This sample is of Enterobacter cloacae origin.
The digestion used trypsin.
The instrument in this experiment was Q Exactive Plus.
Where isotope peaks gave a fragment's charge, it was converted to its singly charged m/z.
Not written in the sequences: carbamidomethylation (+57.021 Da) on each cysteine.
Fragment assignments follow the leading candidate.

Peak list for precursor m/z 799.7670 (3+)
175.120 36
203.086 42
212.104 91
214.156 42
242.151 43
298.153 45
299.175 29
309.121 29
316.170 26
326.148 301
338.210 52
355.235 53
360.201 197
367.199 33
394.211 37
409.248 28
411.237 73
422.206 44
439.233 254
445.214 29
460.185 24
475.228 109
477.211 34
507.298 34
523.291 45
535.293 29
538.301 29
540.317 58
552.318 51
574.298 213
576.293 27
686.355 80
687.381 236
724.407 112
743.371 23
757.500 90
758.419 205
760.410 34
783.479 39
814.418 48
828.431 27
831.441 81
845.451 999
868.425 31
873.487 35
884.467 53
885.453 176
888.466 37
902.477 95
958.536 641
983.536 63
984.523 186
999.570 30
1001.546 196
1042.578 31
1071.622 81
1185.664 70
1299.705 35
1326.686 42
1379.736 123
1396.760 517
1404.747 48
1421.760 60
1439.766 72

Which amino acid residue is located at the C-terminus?
R = arginine.

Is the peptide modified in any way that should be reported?
No, none.

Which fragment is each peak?
175.120 y1 | 360.201 y3 | 475.228 y4 | 574.298 y5 | 687.381 y6 | 758.419 y7 | 845.451 y8 | 958.536 y9 | 1071.622 y10 | 1185.664 y11 | 1299.705 y12 | 1396.760 y13 | 242.151 b2 | 355.235 b3 | 540.317 b5 | 831.441 b7 | 902.477 b8 | 1001.546 b9 | 1326.686 b12 | 1439.766 b13 | 828.431 y8-NH3 | 1379.736 y13-NH3 | 338.210 b3-NH3 | 409.248 b4-NH3 | 523.291 b5-NH3 | 686.355 b6-NH3 | 814.418 b7-NH3 | 884.467 b8-H2O | 885.453 b8-NH3 | 983.536 b9-H2O | 984.523 b9-NH3 | 1421.760 b13-H2O | 214.156 a2 | 212.104 internal PN | 299.175 internal LAN | 326.148 internal PNN | 439.233 internal PNNL | 477.211 internal ANYQ | 552.318 internal PNNLI

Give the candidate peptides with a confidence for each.
QLLANYQAVPNNLISAIVDANR
Posterior probability: 99%
Competing matches: nothing close